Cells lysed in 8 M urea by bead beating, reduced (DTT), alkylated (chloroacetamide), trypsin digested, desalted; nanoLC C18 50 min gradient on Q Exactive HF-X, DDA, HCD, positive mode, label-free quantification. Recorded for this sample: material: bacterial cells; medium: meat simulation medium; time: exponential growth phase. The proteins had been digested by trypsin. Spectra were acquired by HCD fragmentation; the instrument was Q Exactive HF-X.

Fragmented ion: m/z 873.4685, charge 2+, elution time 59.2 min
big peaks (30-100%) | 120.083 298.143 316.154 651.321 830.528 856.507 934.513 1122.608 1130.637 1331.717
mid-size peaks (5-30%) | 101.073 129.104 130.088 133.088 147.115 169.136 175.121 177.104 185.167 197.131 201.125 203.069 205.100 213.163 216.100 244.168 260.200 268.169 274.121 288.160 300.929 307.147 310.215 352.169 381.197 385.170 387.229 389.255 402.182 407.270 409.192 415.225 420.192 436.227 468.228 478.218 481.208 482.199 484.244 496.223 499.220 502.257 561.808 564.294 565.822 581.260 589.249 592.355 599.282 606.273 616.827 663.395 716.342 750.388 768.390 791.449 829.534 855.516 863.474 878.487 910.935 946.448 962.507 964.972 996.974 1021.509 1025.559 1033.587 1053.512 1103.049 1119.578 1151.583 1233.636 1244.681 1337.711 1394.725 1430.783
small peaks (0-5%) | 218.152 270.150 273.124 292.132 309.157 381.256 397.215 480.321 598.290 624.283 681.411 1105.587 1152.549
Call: DSLVSNPVALVSQSMAK (firm)
PTMs: none
Formula: C74H128N20O26S
Monoisotopic mass: 1744.9029 Da
Precursor error: +11.2 ppm
Share of listed intensity explained: 40%
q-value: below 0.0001
Protein: ABC transporter permease (KII88_04110, A0AB35FZ50)
Species: Leuconostoc gelidum
Order not shown by the fragments: D1-S2, S12-Q13, S14-M15
Fragment assignments: 101.073 (imm Q); 129.104 (y1-H2O); 130.088 (y1-NH3); 147.115 (y1); 201.125 (y2-NH3); 203.069 (b2); 218.152 (y2); 268.169 (internal-PVA); 288.160 (a3); 298.143 (b3-H2O); 316.154 (b3); 381.256 (internal-PVAL); 387.229 (a4); 397.215 (b4-H2O); 415.225 (b4); 436.227 (y4); 480.321 (internal-PVALV); 484.244 (b5-H2O); 502.257 (b5); 565.822 (y11(2+)); 598.290 (b6-H2O); 651.321 (y6); 750.388 (y7); 863.474 (y8); 934.513 (y9); 1033.587 (y10); 1130.637 (y11); 1244.681 (y12); 1331.717 (y13); 1430.783 (y14)
Likely co-fragmented peptide: GFFGSQPFSQANAFLK/2 at m/z 873.44, with 205.100 (b2); 260.200 (y2); 352.169 (b3); 407.270 (y3); 409.192 (b4); 496.223 (b5); 592.355 (y5); 624.283 (b6); 663.395 (y6); 791.449 (y7); 878.487 (y8); 1025.559 (y9); 1122.608 (y10); 1394.725 (y13)